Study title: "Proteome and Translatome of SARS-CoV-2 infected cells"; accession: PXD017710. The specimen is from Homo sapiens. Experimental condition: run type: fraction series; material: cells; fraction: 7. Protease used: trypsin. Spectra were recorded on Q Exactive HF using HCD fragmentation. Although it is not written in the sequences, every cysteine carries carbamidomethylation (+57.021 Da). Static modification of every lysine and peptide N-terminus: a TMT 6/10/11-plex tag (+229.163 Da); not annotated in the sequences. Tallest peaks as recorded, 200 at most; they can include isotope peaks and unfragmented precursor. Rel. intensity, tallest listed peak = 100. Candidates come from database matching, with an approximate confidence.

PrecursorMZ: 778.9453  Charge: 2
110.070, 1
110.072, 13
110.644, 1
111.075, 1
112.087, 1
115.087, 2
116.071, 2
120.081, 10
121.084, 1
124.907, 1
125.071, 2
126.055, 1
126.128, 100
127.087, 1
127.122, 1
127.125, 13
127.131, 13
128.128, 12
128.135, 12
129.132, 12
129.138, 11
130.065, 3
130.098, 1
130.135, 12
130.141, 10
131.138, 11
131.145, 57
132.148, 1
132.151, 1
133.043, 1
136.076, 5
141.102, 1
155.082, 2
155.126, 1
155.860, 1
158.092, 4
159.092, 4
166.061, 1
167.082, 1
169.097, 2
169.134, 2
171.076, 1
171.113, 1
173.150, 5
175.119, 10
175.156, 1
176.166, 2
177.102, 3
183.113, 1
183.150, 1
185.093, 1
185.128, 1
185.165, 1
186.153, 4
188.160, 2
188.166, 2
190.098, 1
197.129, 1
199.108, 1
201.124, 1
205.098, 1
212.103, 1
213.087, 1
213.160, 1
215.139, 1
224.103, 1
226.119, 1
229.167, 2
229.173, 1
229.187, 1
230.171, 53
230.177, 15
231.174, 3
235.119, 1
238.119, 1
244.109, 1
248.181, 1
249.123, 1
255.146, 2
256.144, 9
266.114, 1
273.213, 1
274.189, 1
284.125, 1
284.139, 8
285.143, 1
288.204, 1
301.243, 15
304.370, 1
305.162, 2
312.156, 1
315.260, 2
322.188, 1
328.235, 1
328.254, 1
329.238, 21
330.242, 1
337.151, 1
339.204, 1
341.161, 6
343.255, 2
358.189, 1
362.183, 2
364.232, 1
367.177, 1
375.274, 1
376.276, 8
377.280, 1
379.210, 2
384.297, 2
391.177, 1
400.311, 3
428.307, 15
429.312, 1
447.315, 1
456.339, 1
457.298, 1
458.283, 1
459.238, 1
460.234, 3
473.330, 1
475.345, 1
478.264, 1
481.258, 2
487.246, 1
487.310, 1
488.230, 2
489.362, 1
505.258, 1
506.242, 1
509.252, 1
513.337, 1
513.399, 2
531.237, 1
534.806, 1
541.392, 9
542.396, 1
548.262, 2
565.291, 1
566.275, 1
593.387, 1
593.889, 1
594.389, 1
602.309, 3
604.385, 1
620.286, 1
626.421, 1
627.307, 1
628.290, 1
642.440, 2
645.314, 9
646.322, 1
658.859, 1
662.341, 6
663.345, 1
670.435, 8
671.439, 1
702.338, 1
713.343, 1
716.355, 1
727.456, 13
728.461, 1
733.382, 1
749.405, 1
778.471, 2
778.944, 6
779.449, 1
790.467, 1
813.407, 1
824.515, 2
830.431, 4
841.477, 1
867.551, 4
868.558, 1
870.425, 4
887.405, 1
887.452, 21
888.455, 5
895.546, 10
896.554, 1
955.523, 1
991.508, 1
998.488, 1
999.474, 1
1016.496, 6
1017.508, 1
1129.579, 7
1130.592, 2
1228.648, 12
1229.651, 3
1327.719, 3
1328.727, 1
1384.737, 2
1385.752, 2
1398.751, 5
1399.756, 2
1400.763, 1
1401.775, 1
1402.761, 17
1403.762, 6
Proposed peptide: VVLEGPAPWGFR
Assignment confidence: 0.99
Calculated mass: 1555.8714 Da
Precursor mass error: +3.0 ppm
Bonds covered: 11 of 11
Protein: PDZ and LIM domain protein 7 (PDLIM7, Q9NR12)
Species: Homo sapiens
Fragment annotation: 112.087: imm R-NH3 | 120.081: imm F | 121.084: imm F iso1 | 126.128: tag reporter | 127.087: internal GP-CO | 127.122: tag reporter | 127.125: tag reporter | 127.131: tag reporter | 128.128: tag reporter | 128.135: tag reporter | 129.132: tag reporter | 129.138: tag reporter | 130.135: tag reporter | 130.141: tag reporter | 131.138: tag reporter | 131.145: tag reporter | 132.148: tag reporter iso1 | 141.102: internal PA-CO | 155.082: internal GP | 158.092: y1-NH3+ | 159.092: imm W | 169.097: internal PA | 175.119: y1+ | 177.102: internal GF-CO | 185.165: internal VL-CO | 205.098: internal GF | 213.160: internal VL | 226.119: internal GPA | 230.171: tag ion | 231.174: tag ion iso1 | 244.109: internal WG | 256.144: internal PW-CO | 266.114: internal EGP-H2O | 284.125: internal EGP | 284.139: internal PW | 285.143: internal PW iso1 | 301.243: a1+ | 305.162: y2-NH3+ | 322.188: y2+ | 329.238: b1+ | 330.242: b1+ iso1 | 341.161: internal PWG | 362.183: y3-NH3+ | 379.210: y3+ | 391.177: internal WGF | 400.311: a2+ | 428.307: b2+ | 429.312: b2+ iso1 | 488.230: internal PWGF | 509.252: internal PAPWG | 513.399: a3+ | 541.392: b3+ | 542.396: b3+ iso1 | 548.262: y4-NH3+ | 565.291: y4+ | 642.440: a4+ | 645.314: y5-NH3+ | 646.322: y5-NH3+ iso1 | 662.341: y5+ | 663.345: y5+ iso1 | 670.435: b4+ | 671.439: b4+ iso1 | 716.355: y6-NH3+ | 727.456: b5+ | 728.461: b5+ iso1 | 733.382: y6+ | 778.944: precursor++ | 779.449: precursor++ iso1 | 813.407: y7-NH3+ | 824.515: b6+ | 830.431: y7+ | 867.551: a7+ | 868.558: a7+ iso1 | 870.425: y8-NH3+ | 887.452: y8+ | 888.455: y8+ iso1 | 895.546: b7+ | 896.554: b7+ iso1 | 998.488: y9-H2O+ | 999.474: y9-NH3+ | 1016.496: y9+ | 1017.508: y9+ iso1 | 1129.579: y10+ | 1130.592: y10+ iso1 | 1228.648: y11+ | 1229.651: y11+ iso1